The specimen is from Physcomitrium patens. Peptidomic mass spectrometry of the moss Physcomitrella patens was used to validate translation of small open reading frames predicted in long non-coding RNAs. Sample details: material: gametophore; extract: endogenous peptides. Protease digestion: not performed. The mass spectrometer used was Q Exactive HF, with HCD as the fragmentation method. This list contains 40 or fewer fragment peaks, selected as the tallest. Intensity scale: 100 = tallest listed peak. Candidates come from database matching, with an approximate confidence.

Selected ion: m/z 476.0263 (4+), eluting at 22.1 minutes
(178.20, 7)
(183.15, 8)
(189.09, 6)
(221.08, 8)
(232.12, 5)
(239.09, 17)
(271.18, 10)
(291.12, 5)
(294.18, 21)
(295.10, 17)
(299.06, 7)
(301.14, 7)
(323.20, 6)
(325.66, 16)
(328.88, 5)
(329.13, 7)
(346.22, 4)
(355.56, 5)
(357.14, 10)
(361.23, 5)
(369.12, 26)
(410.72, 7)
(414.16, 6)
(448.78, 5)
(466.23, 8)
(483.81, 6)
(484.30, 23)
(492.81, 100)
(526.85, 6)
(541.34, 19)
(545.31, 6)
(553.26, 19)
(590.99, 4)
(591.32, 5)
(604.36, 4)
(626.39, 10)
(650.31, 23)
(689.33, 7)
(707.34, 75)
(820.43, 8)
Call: STKKLKVAQPLGPSGDFK (0.90)
Cleavages seen: 8 of 17
Order not shown by the fragments: S1-T2, K3-Q9, G15-D16, F17-K18
Peaks accounted for: 189.09 b2, 294.18 y2, 325.66 y6++, 328.88 b9+++, 357.14 int PSGD, 361.23 b10+++, 466.23 y4, 483.81 b9-H2O++, 484.30 b9-NH3++, 492.81 b9++, 541.34 b10++, 553.26 y5, 626.39 b12++, 650.31 y6, 689.33 y7-H2O, 707.34 y7